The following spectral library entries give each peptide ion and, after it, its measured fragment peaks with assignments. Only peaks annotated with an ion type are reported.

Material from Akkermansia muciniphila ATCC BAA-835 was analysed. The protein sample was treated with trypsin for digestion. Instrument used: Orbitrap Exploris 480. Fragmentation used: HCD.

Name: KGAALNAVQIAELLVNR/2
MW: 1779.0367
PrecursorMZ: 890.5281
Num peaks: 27
175.1191 29 y1
289.1625 16 y2
328.2001 30 b4
388.2308 16 y3
413.2877 26 a5
441.2838 51 b5
501.3140 18 y4
538.2993 24 b6-NH3
555.3262 20 b6
609.3375 15 b7-NH3
614.4012 27 y5
626.3631 32 b7
725.4323 38 b8
743.4449 18 y6
814.4802 57 y7
853.4941 19 b9
882.0219 48 precursor-NH3++
882.5161 57 precursor-NH3++ iso1
927.5647 49 y8
1038.5953 19 y9-NH3
1055.6213 100 y9
1154.6899 71 y10
1225.7294 57 y11
1339.7712 79 y12
1452.8593 26 y13
1453.8561 27 y13 iso1
1523.9084 13 y14
Match confidence: near certain, 99%

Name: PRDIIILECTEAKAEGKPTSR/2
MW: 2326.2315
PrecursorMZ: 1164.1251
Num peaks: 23
175.1190 10 y1
254.1611 17 b2
352.1639 4 b3-NH3
369.1884 17 b3
460.2515 12 y4
465.2442 5 b4-NH3
482.2703 4 b4
578.3315 4 b5-NH3
595.3574 4 b5
645.3679 34 y6
708.4442 4 b6
821.5258 3 b7
845.4468 5 y8
934.4977 4 b17++
950.5669 12 b8
1044.5819 13 y10
1155.1180 35 precursor-H2O++
1155.6177 100 precursor-NH3++
1283.6707 10 b11
1377.6740 10 y13
1482.7968 3 b13
1506.7292 3 y14
1682.8774 10 b15
Match confidence: near certain, 99%